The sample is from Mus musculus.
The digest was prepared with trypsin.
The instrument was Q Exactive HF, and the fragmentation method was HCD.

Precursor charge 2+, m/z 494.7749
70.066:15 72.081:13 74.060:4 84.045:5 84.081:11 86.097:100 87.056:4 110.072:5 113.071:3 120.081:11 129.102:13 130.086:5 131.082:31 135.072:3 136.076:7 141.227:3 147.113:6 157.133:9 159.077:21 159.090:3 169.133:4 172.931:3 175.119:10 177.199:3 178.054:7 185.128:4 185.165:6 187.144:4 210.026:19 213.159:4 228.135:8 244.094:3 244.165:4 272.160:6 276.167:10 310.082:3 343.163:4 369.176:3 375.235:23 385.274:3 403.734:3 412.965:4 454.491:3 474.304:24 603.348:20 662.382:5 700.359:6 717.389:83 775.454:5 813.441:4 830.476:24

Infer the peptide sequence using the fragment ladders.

Given a precursor m/z of 494.7749 and a charge of 2+, the neutral mass equals 987.535 Da.

y ladder from the C-terminus, baseline water + proton = 19.018:
y1 175.119: +156.101 = R
y2 276.167: +101.048 = T
y3 375.235: +99.068 = V
y4 474.304: +99.069 = V
y5 603.348: +129.044 = E
y6 717.389: +114.041 = N
y7 830.476: +113.087 = L/I
Between the last y ion and the whole peptide (MH+): 158.07 = maybe A + S, or G + T; order not shown

b series, N-terminal end first, starting from the mass of a proton (1.007):
b2 159.077: +158.070 = maybe A + S, or G + T; order not shown
b3 272.160: +113.083 = L/I

Putting the steps together: <158.070>LNEVVTR. This is not a full sequence. L is written for L/I.

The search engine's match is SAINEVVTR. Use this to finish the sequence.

The gap of 158.070 is SA, calculated 158.069.
Peptide mass: 987.535 Da (calculated).

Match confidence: very high
Fragment ions:
- 175.119: y1
- 276.167: y2
- 375.235: y3
- 474.304: y4
- 603.348: y5
- 717.389: y6
- 830.476: y7
- 159.077: b2
- 272.160: b3
- 700.359: y6-NH3
- 813.441: y7-NH3
- 369.176: b4-NH3
- 131.082: a2
- 244.165: a3
- 157.133: internal AI-CO
- 185.128: internal AI
- 228.135: internal IN
- 244.094: internal NE
- 343.163: internal NEV
- 72.081: Imm-V
- 74.060: Imm-T
- 84.045: Imm-E-H2O
- 86.097: Imm-L/I
- 87.056: Imm-N